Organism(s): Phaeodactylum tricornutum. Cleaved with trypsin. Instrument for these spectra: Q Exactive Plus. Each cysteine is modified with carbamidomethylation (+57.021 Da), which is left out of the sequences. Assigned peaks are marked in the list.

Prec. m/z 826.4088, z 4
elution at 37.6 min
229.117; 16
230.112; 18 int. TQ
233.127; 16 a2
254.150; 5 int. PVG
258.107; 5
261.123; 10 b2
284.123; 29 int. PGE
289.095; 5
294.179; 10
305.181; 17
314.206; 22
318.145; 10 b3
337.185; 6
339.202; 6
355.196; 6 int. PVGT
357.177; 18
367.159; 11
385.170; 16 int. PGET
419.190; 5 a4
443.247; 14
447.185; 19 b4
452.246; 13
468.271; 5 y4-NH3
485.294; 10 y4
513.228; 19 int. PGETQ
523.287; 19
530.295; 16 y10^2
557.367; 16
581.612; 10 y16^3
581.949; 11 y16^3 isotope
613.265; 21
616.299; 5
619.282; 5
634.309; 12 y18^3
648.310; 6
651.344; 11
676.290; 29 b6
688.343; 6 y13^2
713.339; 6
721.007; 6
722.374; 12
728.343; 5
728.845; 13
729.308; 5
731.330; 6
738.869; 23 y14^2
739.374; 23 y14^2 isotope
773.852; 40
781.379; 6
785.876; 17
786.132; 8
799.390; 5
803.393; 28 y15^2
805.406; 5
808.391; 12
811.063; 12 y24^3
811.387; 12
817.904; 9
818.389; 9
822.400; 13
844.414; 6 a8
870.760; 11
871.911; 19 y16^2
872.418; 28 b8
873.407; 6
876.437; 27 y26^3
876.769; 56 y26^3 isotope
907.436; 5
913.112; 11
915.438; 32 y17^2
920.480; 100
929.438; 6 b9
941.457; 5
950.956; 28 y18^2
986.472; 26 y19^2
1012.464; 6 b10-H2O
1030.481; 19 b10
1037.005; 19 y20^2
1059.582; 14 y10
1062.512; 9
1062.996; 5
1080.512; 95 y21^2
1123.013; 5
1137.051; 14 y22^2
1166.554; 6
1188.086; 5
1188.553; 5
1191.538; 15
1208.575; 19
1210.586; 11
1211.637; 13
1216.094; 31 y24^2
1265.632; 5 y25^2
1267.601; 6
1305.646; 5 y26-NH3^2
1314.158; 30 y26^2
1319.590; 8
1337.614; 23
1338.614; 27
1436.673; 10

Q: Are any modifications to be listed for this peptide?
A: No, none to report.

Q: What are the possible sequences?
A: YPGETQPVGTLSTAASHETSNDATTSLTPGRR
Confidence: good, 90%

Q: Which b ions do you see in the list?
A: b2, b3, b4, b6, b8, b9 and b10.

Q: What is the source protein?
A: TGS domain-containing protein (PTTT1_LOCUS45066, A0A8J9X7U3), residues 31 to 62.

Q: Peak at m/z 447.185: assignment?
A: Assignment for m/z 447.185: b4, i.e. the first 4 residues (YPGE), charge 1+.